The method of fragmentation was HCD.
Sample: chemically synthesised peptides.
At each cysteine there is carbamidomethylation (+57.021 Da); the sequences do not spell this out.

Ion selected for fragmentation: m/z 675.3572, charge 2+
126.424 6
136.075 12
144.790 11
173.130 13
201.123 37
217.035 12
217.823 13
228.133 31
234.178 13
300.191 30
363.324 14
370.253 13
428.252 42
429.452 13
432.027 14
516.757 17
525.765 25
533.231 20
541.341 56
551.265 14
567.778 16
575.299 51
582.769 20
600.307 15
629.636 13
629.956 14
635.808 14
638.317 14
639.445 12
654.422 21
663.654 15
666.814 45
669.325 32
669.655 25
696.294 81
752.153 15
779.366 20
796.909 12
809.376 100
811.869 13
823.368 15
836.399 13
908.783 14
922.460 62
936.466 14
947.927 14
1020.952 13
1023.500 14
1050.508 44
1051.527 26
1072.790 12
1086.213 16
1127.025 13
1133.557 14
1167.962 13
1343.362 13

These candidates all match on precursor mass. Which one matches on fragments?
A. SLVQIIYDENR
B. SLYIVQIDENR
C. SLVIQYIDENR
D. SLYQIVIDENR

It's A: SLVQIIYDENR. Count of matched b and y ions: 12 for A, 3 for B, 8 for C and 3 for D.

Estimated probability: 0.99
Annotated peaks:
- y4, 533.231
- y5, 696.294
- y6, 809.376
- y7, 922.460
- y8, 1050.508
- y8 2+, 525.765
- y9 2+, 575.299
- b2, 201.123
- b3, 300.191
- b4, 428.252
- b5, 541.341
- b6, 654.422
- y8-H2O 2+, 516.757
- a2, 173.130
- int(VQ), 228.133
- Y immonium, 136.075